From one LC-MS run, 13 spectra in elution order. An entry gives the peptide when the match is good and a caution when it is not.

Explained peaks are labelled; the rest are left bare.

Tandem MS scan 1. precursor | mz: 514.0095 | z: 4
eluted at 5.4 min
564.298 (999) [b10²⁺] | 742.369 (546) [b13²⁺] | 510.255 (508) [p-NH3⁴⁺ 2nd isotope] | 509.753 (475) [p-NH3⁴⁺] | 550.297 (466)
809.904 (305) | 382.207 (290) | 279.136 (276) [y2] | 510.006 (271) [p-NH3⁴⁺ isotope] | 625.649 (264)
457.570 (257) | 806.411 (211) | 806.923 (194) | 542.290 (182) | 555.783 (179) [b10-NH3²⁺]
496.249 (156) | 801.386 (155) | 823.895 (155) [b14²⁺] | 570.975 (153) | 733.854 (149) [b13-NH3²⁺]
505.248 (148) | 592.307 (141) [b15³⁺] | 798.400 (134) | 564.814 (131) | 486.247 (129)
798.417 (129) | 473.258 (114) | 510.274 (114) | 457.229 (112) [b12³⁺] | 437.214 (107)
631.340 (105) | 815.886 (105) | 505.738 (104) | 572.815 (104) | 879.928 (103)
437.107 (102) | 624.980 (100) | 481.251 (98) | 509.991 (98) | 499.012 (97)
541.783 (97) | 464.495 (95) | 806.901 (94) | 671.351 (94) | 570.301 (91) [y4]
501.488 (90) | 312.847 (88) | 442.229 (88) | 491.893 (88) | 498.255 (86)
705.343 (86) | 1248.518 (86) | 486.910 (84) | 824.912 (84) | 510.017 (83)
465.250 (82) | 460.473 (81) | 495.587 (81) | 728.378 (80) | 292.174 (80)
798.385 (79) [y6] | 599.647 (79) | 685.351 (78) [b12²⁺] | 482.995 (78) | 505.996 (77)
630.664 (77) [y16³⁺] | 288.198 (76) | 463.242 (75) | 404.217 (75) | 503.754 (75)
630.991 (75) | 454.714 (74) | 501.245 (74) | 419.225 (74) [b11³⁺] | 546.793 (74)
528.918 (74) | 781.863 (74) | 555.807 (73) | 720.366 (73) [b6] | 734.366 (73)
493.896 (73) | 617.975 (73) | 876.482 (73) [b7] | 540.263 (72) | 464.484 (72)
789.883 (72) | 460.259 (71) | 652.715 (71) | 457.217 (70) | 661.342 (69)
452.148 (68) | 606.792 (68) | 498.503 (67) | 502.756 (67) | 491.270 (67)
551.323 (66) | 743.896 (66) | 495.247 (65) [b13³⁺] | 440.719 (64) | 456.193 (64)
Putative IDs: {"YGKSQRRGGHQNNYKPY": "99%"}

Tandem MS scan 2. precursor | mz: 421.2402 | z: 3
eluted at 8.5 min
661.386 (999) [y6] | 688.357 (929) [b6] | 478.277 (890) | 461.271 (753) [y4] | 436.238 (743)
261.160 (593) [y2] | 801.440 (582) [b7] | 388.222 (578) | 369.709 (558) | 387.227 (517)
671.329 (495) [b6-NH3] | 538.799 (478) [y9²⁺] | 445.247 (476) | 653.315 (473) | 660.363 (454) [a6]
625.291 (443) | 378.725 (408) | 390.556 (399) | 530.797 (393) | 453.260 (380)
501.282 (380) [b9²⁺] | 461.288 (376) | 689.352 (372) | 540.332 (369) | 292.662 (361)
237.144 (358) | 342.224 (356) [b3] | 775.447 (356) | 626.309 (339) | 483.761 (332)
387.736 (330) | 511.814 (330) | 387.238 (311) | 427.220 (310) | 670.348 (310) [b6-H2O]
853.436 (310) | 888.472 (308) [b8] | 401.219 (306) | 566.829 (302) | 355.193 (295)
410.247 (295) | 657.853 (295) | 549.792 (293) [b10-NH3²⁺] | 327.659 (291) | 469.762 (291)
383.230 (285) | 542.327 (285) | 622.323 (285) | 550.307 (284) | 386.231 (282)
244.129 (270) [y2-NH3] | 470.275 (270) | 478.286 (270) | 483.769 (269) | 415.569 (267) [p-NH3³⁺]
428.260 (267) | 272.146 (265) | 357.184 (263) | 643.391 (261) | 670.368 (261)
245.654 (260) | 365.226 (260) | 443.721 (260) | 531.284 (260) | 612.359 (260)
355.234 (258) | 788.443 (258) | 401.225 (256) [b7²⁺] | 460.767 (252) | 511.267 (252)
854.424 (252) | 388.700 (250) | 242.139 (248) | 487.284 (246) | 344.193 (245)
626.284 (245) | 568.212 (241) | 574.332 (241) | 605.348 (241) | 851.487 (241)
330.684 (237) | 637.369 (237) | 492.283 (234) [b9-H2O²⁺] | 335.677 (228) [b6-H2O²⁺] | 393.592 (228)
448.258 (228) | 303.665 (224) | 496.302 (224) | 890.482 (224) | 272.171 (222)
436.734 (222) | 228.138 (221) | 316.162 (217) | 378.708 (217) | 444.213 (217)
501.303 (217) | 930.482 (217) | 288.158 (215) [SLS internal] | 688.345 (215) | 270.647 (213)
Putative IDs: {"GKRMQSLSLNK": "99%"}

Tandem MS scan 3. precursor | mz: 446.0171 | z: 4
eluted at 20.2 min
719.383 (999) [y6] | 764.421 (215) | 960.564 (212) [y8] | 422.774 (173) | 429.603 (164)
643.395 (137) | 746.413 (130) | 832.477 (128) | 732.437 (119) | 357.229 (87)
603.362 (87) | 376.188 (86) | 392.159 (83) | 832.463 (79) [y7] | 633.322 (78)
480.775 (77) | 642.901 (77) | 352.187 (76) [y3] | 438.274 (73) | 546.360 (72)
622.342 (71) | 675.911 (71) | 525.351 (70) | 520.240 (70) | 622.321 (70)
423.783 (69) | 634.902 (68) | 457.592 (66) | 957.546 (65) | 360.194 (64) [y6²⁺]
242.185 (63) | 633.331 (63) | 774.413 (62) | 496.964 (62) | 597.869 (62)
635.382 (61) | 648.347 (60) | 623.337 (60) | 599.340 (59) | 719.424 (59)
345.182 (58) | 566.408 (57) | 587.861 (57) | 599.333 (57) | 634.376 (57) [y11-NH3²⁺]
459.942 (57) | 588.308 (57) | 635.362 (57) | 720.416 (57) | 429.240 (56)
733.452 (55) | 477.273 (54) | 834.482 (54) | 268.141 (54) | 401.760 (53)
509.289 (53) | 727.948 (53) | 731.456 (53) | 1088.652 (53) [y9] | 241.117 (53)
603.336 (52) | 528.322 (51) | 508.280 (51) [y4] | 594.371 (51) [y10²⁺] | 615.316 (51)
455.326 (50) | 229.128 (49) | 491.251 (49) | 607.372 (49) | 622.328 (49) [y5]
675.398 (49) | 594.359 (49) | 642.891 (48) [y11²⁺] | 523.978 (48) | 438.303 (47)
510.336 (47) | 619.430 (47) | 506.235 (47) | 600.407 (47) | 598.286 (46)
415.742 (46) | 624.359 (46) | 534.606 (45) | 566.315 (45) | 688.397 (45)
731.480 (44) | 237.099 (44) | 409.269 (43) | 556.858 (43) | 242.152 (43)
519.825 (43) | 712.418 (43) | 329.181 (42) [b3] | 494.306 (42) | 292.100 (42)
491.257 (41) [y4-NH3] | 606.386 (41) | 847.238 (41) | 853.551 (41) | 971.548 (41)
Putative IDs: {"SLQPAPVKKIPNRYLG": "99%"}

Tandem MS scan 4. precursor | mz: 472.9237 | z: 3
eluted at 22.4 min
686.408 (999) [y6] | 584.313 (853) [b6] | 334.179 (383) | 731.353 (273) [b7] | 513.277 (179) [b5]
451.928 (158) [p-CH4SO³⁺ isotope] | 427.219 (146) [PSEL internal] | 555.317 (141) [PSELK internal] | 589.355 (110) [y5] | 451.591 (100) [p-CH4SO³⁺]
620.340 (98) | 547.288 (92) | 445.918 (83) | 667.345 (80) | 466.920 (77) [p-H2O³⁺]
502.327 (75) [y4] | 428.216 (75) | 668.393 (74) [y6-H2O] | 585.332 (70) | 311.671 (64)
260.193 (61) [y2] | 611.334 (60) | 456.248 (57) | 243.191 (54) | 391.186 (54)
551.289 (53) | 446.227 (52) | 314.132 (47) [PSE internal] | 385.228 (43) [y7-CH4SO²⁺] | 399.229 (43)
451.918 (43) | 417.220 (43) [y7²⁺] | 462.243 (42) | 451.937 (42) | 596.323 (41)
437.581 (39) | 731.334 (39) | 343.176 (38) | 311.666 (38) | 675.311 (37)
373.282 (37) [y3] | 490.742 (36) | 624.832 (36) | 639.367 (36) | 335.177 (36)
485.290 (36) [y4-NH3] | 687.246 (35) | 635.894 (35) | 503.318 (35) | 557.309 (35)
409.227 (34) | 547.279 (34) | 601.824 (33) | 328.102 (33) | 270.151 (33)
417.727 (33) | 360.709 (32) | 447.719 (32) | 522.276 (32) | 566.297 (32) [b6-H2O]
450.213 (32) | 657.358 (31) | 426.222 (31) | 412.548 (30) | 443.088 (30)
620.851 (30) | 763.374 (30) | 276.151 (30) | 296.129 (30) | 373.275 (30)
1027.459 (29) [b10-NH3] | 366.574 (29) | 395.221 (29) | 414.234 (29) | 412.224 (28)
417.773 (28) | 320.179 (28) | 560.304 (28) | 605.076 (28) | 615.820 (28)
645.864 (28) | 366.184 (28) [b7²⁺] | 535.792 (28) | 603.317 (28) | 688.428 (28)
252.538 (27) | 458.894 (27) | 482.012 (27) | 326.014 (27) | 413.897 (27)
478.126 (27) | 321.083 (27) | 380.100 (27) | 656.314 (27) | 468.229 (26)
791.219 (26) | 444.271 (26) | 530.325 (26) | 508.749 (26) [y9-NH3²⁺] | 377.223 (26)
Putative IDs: {"GLRGEAM[Oxidation]PSELKL": "99%"}

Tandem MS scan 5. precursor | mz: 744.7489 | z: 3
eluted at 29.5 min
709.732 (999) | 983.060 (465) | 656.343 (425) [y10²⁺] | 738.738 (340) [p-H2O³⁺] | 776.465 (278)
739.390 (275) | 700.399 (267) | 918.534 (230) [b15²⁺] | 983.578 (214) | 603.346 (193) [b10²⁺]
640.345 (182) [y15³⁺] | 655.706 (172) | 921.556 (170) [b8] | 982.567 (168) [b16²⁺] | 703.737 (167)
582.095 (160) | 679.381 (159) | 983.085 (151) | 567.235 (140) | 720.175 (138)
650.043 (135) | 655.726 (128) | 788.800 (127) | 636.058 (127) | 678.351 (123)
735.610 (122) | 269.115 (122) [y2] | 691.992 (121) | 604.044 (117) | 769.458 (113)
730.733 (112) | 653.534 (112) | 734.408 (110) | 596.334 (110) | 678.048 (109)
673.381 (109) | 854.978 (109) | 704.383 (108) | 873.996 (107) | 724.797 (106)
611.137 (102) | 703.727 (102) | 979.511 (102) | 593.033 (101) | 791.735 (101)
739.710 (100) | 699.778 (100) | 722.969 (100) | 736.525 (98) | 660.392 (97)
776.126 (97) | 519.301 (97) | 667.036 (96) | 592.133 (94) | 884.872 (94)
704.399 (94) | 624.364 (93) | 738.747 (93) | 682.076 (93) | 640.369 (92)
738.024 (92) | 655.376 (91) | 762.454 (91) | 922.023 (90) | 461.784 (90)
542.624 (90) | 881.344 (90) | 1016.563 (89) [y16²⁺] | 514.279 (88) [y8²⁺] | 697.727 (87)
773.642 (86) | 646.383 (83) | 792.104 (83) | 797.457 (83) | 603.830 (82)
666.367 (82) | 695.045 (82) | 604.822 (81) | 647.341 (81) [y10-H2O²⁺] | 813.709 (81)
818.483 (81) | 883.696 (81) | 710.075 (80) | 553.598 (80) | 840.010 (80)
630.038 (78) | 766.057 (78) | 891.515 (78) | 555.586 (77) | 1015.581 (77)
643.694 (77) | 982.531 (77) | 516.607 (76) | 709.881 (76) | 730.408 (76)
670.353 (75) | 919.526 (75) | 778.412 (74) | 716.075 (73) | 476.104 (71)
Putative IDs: {"TVLHKVKDFHLKFLEQYS": "90%"}

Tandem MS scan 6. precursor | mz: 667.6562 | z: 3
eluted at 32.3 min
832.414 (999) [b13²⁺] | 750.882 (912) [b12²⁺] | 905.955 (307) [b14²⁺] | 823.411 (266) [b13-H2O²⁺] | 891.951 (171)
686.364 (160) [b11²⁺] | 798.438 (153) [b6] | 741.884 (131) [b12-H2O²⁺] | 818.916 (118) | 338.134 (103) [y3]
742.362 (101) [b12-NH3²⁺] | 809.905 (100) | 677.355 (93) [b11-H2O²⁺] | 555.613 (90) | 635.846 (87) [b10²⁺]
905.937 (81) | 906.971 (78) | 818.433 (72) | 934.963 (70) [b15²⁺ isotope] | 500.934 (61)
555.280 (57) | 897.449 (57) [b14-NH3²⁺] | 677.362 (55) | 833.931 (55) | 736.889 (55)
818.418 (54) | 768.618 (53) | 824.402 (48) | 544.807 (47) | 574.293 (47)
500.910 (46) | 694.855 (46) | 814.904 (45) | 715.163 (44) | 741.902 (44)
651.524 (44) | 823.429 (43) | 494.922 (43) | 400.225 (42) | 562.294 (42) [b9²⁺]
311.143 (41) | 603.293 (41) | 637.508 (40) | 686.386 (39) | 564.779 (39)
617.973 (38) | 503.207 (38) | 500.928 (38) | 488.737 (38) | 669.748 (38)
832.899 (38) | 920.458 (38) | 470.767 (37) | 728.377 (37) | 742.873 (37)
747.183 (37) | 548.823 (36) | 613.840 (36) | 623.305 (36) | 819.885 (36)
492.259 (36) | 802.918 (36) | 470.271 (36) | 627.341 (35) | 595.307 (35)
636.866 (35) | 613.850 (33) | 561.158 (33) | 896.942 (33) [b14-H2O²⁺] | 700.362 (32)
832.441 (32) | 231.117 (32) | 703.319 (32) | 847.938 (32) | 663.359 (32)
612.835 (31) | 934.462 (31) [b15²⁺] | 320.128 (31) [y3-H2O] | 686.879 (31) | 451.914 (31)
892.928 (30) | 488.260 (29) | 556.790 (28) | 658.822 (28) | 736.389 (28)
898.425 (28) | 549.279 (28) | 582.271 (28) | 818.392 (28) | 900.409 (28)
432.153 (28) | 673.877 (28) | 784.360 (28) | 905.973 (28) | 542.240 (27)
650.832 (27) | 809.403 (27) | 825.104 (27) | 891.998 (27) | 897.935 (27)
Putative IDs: {"QFRKTHPDIFTEYFGD": "99%"}

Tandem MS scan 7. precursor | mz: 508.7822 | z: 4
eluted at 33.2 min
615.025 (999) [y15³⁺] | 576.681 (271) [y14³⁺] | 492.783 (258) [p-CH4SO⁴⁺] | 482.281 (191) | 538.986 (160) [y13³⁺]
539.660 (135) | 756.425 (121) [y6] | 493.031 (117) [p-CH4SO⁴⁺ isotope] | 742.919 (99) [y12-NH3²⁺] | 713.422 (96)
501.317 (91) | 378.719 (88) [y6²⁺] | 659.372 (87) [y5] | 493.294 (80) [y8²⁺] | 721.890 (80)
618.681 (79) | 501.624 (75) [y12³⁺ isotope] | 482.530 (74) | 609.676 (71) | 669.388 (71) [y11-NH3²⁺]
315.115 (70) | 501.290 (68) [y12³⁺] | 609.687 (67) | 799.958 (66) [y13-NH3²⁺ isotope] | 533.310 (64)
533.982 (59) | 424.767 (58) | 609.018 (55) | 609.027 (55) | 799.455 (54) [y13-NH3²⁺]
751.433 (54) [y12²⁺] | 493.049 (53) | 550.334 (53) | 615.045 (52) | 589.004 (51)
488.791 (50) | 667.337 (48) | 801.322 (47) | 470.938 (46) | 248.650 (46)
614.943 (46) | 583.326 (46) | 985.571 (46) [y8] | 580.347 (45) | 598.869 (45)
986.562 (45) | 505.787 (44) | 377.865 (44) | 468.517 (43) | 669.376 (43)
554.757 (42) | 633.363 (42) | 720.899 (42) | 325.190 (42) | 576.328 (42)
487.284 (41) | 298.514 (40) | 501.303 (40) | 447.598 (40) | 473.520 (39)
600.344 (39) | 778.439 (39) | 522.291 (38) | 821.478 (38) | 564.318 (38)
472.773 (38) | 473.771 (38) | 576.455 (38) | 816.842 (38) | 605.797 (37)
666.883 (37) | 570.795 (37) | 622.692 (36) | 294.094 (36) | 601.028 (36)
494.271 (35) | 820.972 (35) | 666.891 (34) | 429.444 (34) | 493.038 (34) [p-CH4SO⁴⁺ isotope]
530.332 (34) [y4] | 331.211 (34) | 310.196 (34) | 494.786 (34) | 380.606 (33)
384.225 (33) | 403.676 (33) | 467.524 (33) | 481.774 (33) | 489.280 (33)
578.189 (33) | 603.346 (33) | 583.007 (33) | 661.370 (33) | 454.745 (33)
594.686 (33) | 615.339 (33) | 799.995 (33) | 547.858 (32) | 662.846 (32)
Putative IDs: {"[Acetyl]-M[Oxidation]DLLFGRRKTPEELLR": "98%"}

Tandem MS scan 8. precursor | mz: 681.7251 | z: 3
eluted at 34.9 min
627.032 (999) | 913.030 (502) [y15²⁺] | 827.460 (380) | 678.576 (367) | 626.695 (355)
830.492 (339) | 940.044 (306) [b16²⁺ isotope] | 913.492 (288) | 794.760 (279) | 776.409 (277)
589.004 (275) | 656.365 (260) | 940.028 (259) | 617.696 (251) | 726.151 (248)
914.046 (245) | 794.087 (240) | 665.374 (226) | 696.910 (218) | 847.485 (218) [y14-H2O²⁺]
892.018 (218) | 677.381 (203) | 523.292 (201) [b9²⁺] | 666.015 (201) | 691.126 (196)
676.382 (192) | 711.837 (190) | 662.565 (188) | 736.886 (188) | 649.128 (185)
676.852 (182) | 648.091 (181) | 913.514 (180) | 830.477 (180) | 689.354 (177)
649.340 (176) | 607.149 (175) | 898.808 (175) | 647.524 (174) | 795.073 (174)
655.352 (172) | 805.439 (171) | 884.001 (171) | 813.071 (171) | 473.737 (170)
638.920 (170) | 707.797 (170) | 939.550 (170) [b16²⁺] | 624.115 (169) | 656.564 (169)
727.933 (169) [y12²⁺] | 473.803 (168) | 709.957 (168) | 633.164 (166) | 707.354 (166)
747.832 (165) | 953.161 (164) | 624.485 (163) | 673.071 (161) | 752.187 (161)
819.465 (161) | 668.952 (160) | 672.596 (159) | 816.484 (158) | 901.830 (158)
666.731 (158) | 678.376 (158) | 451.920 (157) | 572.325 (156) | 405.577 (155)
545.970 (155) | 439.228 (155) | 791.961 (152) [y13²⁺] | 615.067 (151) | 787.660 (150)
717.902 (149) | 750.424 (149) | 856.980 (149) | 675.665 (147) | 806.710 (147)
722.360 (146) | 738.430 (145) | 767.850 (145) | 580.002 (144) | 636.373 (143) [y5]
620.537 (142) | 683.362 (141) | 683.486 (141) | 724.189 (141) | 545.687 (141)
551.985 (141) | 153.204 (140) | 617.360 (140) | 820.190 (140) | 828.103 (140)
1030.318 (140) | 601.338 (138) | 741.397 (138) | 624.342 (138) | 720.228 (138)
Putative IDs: {"AFLEQARKTPHKPFLLF": "90%"}

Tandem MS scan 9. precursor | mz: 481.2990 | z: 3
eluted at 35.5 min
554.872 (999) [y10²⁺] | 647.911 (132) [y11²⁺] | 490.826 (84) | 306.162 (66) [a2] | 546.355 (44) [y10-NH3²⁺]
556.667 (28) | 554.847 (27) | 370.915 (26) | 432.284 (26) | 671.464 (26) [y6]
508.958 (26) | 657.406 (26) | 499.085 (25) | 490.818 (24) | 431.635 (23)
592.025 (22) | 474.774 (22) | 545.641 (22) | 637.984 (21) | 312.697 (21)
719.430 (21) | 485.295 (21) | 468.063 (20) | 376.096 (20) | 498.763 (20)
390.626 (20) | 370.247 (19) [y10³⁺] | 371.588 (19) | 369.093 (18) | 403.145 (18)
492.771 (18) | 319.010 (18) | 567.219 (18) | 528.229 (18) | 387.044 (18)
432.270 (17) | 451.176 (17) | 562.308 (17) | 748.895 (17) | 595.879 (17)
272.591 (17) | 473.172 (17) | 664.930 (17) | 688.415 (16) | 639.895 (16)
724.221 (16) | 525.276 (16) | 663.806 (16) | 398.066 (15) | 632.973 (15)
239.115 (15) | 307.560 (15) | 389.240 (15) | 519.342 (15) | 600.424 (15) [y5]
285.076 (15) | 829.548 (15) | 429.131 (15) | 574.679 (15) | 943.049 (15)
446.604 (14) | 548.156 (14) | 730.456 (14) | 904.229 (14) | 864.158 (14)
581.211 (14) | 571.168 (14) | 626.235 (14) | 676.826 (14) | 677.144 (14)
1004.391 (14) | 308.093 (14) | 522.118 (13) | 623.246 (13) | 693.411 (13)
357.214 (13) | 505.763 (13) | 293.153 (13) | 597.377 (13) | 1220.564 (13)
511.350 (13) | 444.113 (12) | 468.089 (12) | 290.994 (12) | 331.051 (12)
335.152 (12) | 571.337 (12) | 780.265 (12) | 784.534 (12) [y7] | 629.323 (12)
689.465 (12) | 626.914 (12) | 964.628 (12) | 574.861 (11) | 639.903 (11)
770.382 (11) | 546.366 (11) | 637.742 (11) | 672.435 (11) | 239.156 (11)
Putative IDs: {"FWPARLAARLLK": "90%"}

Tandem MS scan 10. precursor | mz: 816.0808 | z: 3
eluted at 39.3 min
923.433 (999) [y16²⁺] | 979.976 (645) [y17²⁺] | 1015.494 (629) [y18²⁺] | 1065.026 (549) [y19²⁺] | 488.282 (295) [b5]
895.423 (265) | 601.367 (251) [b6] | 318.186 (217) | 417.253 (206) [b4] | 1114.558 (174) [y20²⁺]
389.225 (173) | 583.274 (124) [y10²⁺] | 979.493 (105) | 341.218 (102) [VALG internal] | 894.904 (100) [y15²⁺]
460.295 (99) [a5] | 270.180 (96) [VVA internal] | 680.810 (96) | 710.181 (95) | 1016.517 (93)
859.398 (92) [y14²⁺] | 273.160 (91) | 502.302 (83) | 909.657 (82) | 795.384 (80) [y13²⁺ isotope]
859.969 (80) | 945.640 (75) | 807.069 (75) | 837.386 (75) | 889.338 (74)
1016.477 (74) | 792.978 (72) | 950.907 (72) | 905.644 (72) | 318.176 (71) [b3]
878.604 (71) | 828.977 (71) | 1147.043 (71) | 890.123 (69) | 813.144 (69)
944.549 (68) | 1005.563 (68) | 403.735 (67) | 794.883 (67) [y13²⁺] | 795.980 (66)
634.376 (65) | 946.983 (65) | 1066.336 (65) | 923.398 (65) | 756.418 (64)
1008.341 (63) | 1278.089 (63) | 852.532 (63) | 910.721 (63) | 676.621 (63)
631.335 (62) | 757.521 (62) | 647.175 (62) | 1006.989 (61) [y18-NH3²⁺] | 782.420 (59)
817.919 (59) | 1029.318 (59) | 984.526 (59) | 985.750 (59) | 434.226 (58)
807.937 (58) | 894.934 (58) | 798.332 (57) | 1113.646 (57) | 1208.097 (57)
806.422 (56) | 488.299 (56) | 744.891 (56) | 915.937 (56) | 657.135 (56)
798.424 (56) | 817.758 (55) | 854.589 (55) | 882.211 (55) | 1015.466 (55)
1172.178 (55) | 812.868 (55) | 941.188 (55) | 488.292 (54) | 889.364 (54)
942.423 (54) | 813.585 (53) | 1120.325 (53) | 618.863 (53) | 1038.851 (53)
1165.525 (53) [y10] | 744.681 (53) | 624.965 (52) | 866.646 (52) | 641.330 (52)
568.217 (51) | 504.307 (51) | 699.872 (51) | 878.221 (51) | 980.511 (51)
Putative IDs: {"AFVVALGAEYFLDSQNGDKKHH": "90%"}

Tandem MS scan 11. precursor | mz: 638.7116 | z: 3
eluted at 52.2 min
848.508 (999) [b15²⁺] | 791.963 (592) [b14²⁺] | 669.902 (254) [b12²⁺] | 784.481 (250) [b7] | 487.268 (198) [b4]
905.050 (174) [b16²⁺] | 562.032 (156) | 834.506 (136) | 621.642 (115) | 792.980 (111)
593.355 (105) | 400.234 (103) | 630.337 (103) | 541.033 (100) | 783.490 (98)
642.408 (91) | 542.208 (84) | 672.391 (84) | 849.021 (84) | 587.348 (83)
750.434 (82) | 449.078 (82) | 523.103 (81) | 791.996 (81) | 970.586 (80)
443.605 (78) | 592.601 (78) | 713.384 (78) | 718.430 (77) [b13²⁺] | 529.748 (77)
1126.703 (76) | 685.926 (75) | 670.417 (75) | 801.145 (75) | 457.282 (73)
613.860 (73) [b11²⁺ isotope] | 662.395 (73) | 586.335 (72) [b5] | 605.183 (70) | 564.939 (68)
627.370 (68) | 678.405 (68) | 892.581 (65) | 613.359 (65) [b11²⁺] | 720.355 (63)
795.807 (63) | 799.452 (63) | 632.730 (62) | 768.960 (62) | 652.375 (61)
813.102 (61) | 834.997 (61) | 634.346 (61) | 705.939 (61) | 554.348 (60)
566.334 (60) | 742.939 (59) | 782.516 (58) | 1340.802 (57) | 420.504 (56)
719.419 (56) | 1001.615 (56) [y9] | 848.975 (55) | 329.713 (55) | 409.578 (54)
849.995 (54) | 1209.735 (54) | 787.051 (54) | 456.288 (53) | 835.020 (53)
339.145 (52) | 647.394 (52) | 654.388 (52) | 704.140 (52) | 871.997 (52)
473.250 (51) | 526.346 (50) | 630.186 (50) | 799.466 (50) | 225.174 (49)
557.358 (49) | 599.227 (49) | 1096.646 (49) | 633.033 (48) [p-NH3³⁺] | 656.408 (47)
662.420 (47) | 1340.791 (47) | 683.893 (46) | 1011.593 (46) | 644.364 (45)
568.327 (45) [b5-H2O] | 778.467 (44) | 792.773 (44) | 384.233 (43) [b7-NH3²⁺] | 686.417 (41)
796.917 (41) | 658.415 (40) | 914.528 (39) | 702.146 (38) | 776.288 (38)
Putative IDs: {"MKNIVVVEGVRIPFLLS": "99%"}

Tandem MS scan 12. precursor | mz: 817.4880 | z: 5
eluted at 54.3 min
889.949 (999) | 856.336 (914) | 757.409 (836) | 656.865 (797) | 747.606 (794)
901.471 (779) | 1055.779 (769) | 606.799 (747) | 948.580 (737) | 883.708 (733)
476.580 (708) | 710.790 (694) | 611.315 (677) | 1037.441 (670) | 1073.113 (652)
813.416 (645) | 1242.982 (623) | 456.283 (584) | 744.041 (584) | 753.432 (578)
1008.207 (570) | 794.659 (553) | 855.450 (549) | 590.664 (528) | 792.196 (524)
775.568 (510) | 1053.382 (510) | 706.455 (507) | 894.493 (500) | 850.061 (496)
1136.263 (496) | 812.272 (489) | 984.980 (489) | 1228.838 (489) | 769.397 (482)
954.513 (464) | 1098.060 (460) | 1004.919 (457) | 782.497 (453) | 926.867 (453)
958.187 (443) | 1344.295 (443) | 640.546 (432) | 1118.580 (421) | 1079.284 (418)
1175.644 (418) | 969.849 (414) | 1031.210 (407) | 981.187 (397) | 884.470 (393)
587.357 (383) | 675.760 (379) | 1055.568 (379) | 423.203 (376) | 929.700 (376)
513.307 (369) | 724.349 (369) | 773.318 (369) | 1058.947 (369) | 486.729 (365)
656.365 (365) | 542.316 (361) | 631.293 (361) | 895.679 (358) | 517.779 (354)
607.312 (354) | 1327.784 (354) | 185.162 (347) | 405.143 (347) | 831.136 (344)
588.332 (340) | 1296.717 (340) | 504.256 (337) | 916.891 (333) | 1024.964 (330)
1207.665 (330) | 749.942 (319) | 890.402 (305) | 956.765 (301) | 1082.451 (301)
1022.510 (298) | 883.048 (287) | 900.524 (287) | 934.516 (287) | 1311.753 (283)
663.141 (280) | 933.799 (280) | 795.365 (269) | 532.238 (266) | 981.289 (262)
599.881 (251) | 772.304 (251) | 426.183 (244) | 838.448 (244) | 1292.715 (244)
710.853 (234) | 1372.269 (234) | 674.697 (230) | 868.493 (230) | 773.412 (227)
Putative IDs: not identified

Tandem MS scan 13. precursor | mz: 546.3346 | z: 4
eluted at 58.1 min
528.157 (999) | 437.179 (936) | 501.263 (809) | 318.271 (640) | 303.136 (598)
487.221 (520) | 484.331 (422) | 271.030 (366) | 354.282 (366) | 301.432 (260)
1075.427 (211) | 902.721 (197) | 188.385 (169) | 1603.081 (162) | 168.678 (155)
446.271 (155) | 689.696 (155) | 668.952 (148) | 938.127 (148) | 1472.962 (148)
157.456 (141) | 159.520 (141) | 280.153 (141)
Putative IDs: unknown

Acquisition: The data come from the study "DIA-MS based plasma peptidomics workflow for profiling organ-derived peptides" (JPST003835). The sample under study is from Mus musculus. Experimental condition: material: liver; extract: endogenous peptide extract. A protease was not used on the sample before the peptides were measured. Instrument = timsTOF HT.